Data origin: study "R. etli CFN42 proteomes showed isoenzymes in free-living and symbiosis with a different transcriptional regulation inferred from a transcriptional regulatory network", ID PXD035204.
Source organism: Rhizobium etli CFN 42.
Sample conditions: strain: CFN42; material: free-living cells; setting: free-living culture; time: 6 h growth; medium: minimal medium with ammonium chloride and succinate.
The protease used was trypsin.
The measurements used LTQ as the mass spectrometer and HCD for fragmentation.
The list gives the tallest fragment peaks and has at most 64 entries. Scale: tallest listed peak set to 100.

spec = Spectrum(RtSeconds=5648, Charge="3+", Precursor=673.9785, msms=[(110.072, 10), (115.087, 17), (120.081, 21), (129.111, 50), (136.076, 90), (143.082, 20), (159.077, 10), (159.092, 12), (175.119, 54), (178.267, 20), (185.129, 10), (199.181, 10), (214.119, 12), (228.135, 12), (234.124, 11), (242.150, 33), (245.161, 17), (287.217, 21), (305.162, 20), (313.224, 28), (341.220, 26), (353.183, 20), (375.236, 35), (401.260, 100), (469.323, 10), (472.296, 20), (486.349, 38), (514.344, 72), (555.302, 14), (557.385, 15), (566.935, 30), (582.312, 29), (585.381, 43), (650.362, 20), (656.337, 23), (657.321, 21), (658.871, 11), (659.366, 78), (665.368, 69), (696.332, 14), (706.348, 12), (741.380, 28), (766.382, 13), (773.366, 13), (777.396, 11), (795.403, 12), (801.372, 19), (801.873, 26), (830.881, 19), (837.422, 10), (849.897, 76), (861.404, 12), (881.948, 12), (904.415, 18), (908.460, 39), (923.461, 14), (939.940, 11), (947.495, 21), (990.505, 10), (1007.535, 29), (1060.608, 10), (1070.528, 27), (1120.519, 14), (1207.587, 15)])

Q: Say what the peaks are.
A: y1 +R 175.119, y5 696.332, y6 +V 795.403, y7 +Q 923.461, y8 +F 1070.528, y9 +H 1207.587, y13^2+ 801.372, y14^2+ +P 849.897, y14^3+ 566.935, b2 +SA 159.077, y6-H2O 777.396, imm. H 110.072, imm. F 120.081, imm. Y 136.076, y13^2+ isotope 801.873

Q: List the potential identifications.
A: SAYPGSSYHFQVTEQYR
Match probability: 99%